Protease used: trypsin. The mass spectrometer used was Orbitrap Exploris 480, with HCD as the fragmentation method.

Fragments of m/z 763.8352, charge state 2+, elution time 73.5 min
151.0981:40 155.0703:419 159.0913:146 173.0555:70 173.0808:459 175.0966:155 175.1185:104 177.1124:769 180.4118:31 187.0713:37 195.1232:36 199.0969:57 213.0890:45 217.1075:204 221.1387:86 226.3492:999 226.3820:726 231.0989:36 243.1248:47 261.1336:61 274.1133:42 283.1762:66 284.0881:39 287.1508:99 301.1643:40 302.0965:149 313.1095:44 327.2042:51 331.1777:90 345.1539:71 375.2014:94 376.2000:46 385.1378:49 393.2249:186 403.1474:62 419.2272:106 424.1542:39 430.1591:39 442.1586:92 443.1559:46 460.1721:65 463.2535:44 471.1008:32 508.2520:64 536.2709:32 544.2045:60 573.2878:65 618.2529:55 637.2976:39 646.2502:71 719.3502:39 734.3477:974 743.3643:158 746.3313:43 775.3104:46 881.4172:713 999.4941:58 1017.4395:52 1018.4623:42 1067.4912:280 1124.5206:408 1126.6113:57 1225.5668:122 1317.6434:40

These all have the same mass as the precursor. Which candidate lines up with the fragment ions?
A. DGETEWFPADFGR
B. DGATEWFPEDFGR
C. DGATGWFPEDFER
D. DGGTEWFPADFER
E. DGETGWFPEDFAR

E
The b and y ions that match come to 6 for A, 2 for B, 2 for C, 8 for D and 14 for E.

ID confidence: 99%
Assigned peaks: 159.09 W immonium, 173.06 b2, 175.12 y1, 284.09 b3-H2O, 302.10 b3, 345.15 internal-TGW, 376.20 y3-NH3, 385.14 b4-H2O, 393.22 y3, 403.15 b4, 442.16 b5-H2O, 460.17 b5, 508.25 y4, 618.25 a6, 637.30 y5, 646.25 b6, 734.35 y6, 775.31 b7-H2O, 881.42 y7, 1067.49 y8, 1124.52 y9, 1225.57 y10